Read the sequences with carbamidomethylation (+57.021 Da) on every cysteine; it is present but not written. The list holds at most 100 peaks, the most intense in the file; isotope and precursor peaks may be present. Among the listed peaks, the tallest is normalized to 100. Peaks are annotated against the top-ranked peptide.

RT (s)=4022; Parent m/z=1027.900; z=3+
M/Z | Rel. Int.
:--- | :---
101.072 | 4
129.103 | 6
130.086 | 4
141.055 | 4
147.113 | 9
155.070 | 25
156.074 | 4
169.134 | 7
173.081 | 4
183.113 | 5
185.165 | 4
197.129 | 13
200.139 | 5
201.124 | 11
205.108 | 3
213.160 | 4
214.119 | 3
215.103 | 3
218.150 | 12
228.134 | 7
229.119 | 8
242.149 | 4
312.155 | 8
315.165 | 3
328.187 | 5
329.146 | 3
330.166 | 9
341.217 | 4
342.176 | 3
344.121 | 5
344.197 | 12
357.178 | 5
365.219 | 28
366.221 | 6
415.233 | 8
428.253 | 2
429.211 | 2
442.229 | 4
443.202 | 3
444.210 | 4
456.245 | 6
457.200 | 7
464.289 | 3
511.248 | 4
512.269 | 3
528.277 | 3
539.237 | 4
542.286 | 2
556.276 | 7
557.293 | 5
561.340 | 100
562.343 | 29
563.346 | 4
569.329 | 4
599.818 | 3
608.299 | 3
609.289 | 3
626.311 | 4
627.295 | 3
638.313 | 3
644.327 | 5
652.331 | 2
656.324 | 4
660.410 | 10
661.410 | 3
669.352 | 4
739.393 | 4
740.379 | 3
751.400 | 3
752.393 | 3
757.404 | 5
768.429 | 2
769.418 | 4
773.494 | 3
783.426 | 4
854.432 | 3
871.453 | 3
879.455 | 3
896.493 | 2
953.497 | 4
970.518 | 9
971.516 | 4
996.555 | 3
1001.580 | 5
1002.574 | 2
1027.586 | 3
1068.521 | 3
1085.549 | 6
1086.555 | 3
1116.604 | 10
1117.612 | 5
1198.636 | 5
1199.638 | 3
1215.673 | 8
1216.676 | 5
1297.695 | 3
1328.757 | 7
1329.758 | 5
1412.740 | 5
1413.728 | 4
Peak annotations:
129.103,y1-H2O
130.086,y1-NH3
147.113,y1
169.134,VP-CO internal
183.113,y3^2
185.165,LV-CO internal
197.129,VP internal
200.139,y2-H2O
201.124,b2
213.160,LV internal
214.119,NV internal
215.103,VD internal
218.150,y2
228.134,IN internal
229.119,DL internal
312.155,b3-H2O
315.165,INS internal
328.187,VDL internal
329.146,NVD internal
330.166,b3
342.176,NNL internal
344.121,DNN internal
344.197,PVF internal
357.178,EIN internal
365.219,y3
366.221,y3 isotope
415.233,PVFA internal
428.253,INSL internal
429.211,NSLN internal
442.229,LNVD internal
444.210,SEIN internal
464.289,y4
557.293,b5
561.340,y5
562.343,y5 isotope
563.346,y5 2nd isotope
626.311,b6-H2O
627.295,b6-NH3
644.327,b6
660.410,y6
661.410,y6 isotope
739.393,b7-H2O
740.379,b7-NH3
757.404,b7
773.494,y7
854.432,b8-NH3
871.453,b8
953.497,b9-NH3
970.518,b9
971.516,b9 isotope
1001.580,y9
1068.521,b10-NH3
1085.549,b10
1086.555,b10 isotope
1116.604,y10
1117.612,y10 isotope
1198.636,b11
1199.638,b11 isotope
1215.673,y11
1216.676,y11 isotope
1297.695,b12
1328.757,y12
1329.758,y12 isotope
1412.740,b13
Sequences that fit:
- LSEINSLNVDLVDIEVLVDNNLVPVFAK (80%)
- LSEINSLNVDLVDIQVLVDNNLVPVFAK with an M+1 precursor (20%)
Neutral mass: 3080.678 Da

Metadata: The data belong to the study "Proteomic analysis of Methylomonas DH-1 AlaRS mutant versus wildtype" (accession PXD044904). Sample origin: Methylomonas sp. Cell lysate proteins (100 µg) in TEAB reduced with DTT, alkylated with IAA, trypsin-digested, desalted on Oasis HLB; nanoLC on PepMap C18 50 cm, 130 min gradient; Q Exactive Plus positive mode, data-dependent top 12. Recorded for this sample: strain: DH-1; material: cells; medium: nitrate mineral salts medium with 20% methane. Proteolysis: trypsin. Mass spectrometer Q Exactive Plus, fragmentation HCD.